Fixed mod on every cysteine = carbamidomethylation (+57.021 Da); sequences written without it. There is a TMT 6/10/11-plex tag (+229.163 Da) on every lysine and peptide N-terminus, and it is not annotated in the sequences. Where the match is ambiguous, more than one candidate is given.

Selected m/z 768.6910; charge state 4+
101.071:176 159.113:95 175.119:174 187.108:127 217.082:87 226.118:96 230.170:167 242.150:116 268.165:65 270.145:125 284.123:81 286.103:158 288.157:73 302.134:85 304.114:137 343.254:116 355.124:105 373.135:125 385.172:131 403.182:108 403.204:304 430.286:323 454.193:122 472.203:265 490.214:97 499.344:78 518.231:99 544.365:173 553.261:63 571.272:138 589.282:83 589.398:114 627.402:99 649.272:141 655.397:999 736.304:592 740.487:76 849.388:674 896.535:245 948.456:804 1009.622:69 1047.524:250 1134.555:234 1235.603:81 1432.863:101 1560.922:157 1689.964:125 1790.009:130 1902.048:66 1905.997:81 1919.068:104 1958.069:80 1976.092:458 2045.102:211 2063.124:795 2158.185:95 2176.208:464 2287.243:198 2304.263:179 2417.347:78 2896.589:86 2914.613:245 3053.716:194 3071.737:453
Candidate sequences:
1. ISPQIQLSGQTEQTQKAGEGKR - high
Mass error: +0.2 ppm; Matched intensity: 50%; Bond coverage: 13 of 21; Protein: Cornulin (CRNN, Q9UBG3); Neutral mass: 3070.735 Da
Fragment matches: 175.12 [y1]; 589.40 [y3]; 1432.86 [y9]; 1560.92 [y10]; 1689.96 [y11]; 1919.07 [y13]; 1976.09 [y14]; 2063.12 [y15]; 2176.21 [y16]; 2304.26 [y17]; 2417.35 [y18]; 343.25 [b1]; 430.29 [b2]; 655.40 [b4]; 896.54 [b6]; 1009.62 [b7]; 1902.05 [y13-NH3]; 1958.07 [y14-H2O]; 2045.10 [y15-H2O]; 2158.19 [y16-H2O]; 2287.24 [y17-NH3]; 499.34 [a3]; 627.40 [a4]; 3071.74 [prec]; 226.12 [PQ internal]; 242.15 [QI internal]; 101.07 [immonium Q]; 230.17 [whole tag]

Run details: The origin of the sample is Homo sapiens. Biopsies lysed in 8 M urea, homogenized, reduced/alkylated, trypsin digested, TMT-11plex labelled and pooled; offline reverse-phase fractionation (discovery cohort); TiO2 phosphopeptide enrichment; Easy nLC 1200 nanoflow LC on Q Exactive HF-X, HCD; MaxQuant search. Recorded for this sample: material: esophageal biopsy; multiplexed: Barrett's esophagus, paired adjacent normal and non-Barrett's control biopsies. The proteins were cleaved with trypsin. Acquired on Q Exactive HF-X. The peak lists were processed by MaxQuant, which moves fragments of known charge to their 1+ m/z.